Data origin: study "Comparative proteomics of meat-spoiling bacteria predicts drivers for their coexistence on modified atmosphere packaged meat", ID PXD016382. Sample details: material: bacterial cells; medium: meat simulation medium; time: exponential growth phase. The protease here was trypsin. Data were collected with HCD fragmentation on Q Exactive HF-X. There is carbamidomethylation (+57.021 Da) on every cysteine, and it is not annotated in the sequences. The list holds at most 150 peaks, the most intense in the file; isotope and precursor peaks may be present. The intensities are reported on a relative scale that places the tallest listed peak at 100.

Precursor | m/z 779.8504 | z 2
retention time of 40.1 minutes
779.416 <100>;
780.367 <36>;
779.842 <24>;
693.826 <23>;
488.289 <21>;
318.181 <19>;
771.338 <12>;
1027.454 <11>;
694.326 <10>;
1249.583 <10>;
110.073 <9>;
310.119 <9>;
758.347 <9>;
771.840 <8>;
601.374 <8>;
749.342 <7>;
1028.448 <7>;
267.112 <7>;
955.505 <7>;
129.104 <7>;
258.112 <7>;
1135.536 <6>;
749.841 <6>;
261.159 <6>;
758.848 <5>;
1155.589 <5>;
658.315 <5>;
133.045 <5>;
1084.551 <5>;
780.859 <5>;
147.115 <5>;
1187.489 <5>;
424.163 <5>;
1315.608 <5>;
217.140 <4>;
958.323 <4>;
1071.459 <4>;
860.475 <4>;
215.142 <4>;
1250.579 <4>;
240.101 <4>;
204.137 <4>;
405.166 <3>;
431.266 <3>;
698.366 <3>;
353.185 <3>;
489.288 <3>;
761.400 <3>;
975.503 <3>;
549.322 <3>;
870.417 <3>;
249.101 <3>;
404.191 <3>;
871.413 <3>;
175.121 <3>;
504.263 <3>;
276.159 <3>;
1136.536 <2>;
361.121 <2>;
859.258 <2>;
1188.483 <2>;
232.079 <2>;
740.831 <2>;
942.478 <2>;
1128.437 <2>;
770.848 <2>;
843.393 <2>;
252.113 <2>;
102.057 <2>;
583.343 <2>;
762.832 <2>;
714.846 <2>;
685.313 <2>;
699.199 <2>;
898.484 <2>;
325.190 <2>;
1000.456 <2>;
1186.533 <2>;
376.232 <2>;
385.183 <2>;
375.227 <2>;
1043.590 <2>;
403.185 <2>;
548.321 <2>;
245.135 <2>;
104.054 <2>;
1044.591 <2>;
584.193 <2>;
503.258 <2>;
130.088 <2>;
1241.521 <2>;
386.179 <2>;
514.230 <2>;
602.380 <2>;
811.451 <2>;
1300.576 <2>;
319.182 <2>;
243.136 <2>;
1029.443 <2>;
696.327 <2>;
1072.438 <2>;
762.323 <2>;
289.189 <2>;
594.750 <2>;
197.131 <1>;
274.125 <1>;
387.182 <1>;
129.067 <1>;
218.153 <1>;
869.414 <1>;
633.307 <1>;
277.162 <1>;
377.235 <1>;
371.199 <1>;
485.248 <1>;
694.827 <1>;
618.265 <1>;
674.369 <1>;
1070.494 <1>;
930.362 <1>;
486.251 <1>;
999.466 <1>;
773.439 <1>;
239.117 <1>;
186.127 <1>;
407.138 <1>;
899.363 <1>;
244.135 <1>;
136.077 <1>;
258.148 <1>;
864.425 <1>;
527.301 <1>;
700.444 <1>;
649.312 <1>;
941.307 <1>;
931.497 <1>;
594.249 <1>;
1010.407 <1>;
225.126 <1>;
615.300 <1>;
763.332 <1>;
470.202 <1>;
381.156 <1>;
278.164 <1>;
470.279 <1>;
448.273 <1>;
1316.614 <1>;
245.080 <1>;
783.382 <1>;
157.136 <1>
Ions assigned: 102.057 [immonium E] | 110.073 [immonium H] | 129.104 [y1-H2O] | 130.088 [y1-NH3] | 133.045 [immonium C(cam)] | 147.115 [y1] | 186.127 [y2-H2O] | 204.137 [y2] | 244.135 [y3-NH3] | 252.113 [int(HN)] | 261.159 [y3] | 310.119 [b2] | 318.181 [y4] | 319.182 [y4 isotope] | 407.138 [b3-NH3] | 424.163 [b3] | 431.266 [y5] | 488.289 [y6] | 489.288 [y6 isotope] | 584.193 [b4] | 601.374 [y7] | 602.380 [y7 isotope] | 685.313 [y13-NH3++] | 693.826 [y13++] | 694.326 [y13++ isotope] | 694.827 [y13++ 2nd isotope] | 700.444 [y8] | 770.848 [parent-H2O++] | 771.338 [parent-NH3++] | 771.840 [parent-NH3++ isotope] | 859.258 [b6] | 860.475 [y9] | 941.307 [b7-NH3] | 958.323 [b7] | 975.503 [y10] | 1128.437 [b9] | 1135.536 [y11] | 1136.536 [y11 isotope] | 1241.521 [b10] | 1249.583 [y12] | 1250.579 [y12 isotope]
Interpretation: [Carbamyl]-EHNCDCVIGLGGGK - probable, 85%
Modified residues: carbamylation on the N-terminus
Elemental formula: C61H99N21O23S2
Intensity explained: 34%
Backbone bonds with an ion: 13 of 13
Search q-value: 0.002